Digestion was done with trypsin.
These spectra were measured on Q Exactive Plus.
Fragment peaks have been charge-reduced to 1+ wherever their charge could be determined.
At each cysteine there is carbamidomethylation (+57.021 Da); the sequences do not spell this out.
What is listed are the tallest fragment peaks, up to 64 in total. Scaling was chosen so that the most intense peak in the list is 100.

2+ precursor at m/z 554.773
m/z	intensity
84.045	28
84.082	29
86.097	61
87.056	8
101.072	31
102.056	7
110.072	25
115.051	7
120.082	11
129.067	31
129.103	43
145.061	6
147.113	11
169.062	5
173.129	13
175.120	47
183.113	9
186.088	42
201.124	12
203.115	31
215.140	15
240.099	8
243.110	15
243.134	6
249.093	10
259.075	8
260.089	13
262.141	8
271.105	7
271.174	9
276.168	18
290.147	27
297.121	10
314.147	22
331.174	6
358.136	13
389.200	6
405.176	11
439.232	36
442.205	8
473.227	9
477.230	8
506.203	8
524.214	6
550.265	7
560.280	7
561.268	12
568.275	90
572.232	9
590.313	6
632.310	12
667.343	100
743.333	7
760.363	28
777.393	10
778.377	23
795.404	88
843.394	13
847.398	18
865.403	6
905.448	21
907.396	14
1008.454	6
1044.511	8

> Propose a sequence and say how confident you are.
AGGQQVEYTR (confident, 99%)

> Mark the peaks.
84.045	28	Imm-E-18
84.082	29	unassigned
86.097	61	unassigned
87.056	8	int. GG-28
101.072	31	a2
102.056	7	Imm-E
110.072	25	unassigned
115.051	7	int. GG
120.082	11	unassigned
129.067	31	b2
129.103	43	unassigned
145.061	6	unassigned
147.113	11	unassigned
169.062	5	unassigned
173.129	13	unassigned
175.120	47	y1
183.113	9	unassigned
186.088	42	b3
201.124	12	unassigned
203.115	31	unassigned
215.140	15	unassigned
240.099	8	unassigned
243.110	15	int. GGQ
243.134	6	unassigned
249.093	10	unassigned
259.075	8	unassigned
260.089	13	unassigned
262.141	8	unassigned
271.105	7	unassigned
271.174	9	unassigned
276.168	18	y2
290.147	27	unassigned
297.121	10	b4-17
314.147	22	b4
331.174	6	unassigned
358.136	13	unassigned
389.200	6	y6-18^2
405.176	11	unassigned
439.232	36	y3
442.205	8	b5
473.227	9	unassigned
477.230	8	unassigned
506.203	8	unassigned
524.214	6	unassigned
550.265	7	y4-18
560.280	7	unassigned
561.268	12	unassigned
568.275	90	y4
572.232	9	unassigned
590.313	6	unassigned
632.310	12	unassigned
667.343	100	y5
743.333	7	unassigned
760.363	28	unassigned
777.393	10	y6-18
778.377	23	y6-17
795.404	88	y6
843.394	13	unassigned
847.398	18	unassigned
865.403	6	unassigned
905.448	21	y7-18
907.396	14	unassigned
1008.454	6	unassigned
1044.511	8	unassigned

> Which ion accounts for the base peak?
It is y5 at m/z 667.343: the last 5 residues (VEYTR), charge 1+.

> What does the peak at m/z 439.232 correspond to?
At m/z 439.232: y3, corresponding to the last 3 residues (YTR), charge 1+.